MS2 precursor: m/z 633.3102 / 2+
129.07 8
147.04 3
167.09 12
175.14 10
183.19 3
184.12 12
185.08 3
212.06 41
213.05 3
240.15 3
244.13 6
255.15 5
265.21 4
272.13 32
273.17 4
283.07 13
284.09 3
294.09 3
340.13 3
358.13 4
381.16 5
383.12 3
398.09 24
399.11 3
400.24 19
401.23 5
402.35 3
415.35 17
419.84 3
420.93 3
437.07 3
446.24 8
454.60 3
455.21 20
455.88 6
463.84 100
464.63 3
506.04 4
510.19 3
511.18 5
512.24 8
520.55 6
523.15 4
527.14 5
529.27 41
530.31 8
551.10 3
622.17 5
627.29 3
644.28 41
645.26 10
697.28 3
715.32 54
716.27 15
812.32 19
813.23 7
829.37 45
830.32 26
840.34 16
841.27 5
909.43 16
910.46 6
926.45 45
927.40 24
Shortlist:
#1 [Gln->pyro-Glu]-QDLPNADEKPR, 0.99
Modifications: cyclisation to pyroglutamate on the N-terminus; Theoretical neutral mass: 1264.6048 Da; Precursor error: +0.8 ppm; Share of listed intensity explained: 70%; Protein match: Heat shock protein 105 kDa (Hsph1, Q66HA8); Residues: 186-196; Protein's organism: Rattus norvegicus; Order not fixed by the main ion series: Q1-L3
Identified fragments:
129.07 8 unknown
147.04 3 unknown
167.09 12 unknown
175.14 10 y1
183.19 3 unknown
184.12 12 unknown
185.08 3 unknown
212.06 41 unknown
213.05 3 unknown
240.15 3 unknown
244.13 6 unknown
255.15 5 y2-NH3
265.21 4 unknown
272.13 32 y2
273.17 4 unknown
283.07 13 unknown
284.09 3 unknown
294.09 3 unknown
340.13 3 b3
358.13 4 y6²⁺
381.16 5 unknown
383.12 3 y3-NH3
398.09 24 unknown
399.11 3 unknown
400.24 19 y3
401.23 5 y3 13C
402.35 3 unknown
415.35 17 y7²⁺
419.84 3 unknown
420.93 3 unknown
437.07 3 b4
446.24 8 unknown
454.60 3 unknown
455.21 20 unknown
455.88 6 unknown
463.84 100 y8²⁺
464.63 3 unknown
506.04 4 unknown
510.19 3 unknown
511.18 5 unknown
512.24 8 y4-NH3
520.55 6 unknown
523.15 4 unknown
527.14 5 unknown
529.27 41 y4
530.31 8 y4 13C
551.10 3 unknown
622.17 5 b6
627.29 3 y5-NH3
644.28 41 y5
645.26 10 y5 13C
697.28 3 y6-H2O
715.32 54 y6
716.27 15 y6 13C
812.32 19 y7-NH3
813.23 7 y7-NH3 13C
829.37 45 y7
830.32 26 y7 13C
840.34 16 unknown
841.27 5 unknown
909.43 16 y8-NH3
910.46 6 y8-NH3 13C
926.45 45 y8
927.40 24 y8 13C

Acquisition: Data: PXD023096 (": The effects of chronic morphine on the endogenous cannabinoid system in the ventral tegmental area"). organism=Rattus norvegicus. Recorded for this sample: strain: Sprague Dawley; material: ventral tegmental area tissue; extract: RIPA lysate, SDS-PAGE in-gel trypsin digest. The instrument used was Orbitrap Fusion Lumos. Expect fragment mass errors of up to 0.5 m/z.